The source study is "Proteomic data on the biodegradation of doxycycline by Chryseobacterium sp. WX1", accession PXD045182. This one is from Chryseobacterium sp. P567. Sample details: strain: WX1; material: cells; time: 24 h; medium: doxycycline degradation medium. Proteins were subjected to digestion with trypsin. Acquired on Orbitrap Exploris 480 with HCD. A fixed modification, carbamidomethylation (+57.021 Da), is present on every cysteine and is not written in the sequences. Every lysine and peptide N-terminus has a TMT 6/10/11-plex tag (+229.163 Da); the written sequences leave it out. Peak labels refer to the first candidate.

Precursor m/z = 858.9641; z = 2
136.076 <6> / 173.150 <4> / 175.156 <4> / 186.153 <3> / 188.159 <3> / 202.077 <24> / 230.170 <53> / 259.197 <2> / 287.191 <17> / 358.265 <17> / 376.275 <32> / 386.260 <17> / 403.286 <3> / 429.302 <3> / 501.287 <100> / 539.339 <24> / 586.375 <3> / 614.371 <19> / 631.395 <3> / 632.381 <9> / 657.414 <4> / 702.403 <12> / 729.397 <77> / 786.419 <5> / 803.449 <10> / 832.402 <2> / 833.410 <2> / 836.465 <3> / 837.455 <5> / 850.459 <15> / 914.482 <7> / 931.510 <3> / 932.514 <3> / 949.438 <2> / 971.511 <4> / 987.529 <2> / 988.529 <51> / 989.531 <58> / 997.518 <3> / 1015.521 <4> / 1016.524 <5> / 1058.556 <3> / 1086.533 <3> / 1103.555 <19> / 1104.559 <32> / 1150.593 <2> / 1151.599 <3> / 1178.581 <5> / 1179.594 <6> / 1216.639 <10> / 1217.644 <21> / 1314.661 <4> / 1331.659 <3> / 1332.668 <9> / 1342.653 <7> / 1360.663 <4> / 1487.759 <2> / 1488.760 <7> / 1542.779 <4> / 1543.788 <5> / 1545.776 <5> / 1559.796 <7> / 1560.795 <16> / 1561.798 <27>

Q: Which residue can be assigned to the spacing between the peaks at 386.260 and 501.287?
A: The observed gap, 115.027, agrees with the residue mass of aspartate (D), 115.027.

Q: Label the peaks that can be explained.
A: y1+ +K = 376.275 | y2+ +Y = 539.339 | y3+ +Y = 702.403 | y4+ +T = 803.449 | y5+ +Q = 931.510 | y6+ +G = 988.529 | y7+ +N[+0.9840] = 1103.555 | y8+ +I = 1216.639 | y9+ +D = 1331.659 | b1+ +G = 287.191 | b2+ +V = 386.260 | b3+ +D = 501.287 | b4+ +I = 614.371 | b5+ +N[+0.9840] = 729.397 | b6+ +G = 786.419 | b7+ +Q = 914.482 | b8+ +T = 1015.521 | b9+ +Y = 1178.581 | y6-NH3+ = 971.511 | y7-NH3+ = 1086.533 | b8-H2O+ = 997.518 | a1+ = 259.197 | a2+ = 358.265 | a4+ = 586.375 | a8+ = 987.529 | a9+ = 1150.593 | imm. Y = 136.076 | intact tag = 230.170 | y5+ iso1 = 932.514 | y6+ iso1 = 989.531 | b9+ iso1 = 1179.594

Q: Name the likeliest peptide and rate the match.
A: GVDIN[+0.9840]GQTYYK (secure)

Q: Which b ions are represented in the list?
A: b1, b2, b3, b4, b5, b6, b7, b8 and b9.